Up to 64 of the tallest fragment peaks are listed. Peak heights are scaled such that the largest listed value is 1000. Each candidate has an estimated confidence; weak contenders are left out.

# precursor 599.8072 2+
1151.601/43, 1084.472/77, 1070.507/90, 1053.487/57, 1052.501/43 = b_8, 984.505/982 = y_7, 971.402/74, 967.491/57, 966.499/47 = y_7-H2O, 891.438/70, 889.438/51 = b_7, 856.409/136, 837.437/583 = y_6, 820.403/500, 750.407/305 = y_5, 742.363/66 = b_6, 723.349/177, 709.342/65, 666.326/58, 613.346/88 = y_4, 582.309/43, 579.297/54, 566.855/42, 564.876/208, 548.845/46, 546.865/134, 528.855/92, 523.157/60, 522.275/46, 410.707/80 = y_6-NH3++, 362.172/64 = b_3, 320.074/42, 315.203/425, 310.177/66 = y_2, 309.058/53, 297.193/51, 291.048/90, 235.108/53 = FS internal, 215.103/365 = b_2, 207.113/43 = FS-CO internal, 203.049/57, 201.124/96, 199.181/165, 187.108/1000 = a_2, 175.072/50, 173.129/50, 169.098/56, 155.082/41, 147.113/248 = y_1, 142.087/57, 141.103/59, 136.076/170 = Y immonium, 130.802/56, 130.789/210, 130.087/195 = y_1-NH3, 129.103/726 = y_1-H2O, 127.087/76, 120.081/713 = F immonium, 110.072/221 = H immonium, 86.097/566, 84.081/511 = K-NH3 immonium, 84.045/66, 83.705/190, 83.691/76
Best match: DVFSHRFYK
ID confidence: strong
Mods: none; Molecular formula: C57H79N15O14; Theoretical neutral mass: 1197.5931 Da; Error: +5.6 ppm; Share of listed intensity explained: 59%; Cleavages seen: 7 of 8; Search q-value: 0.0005; Observed mass: 1197.600 Da

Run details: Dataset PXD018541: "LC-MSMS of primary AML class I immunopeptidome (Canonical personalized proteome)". Material from Homo sapiens was analysed. Conditions of this sample: material: leukemic blasts; clinical group: acute myeloid leukemia; extract: MHC class I peptides. Data were acquired on peptides that had not been treated with a protease. Measurements were performed with Q Exactive HF as the instrument.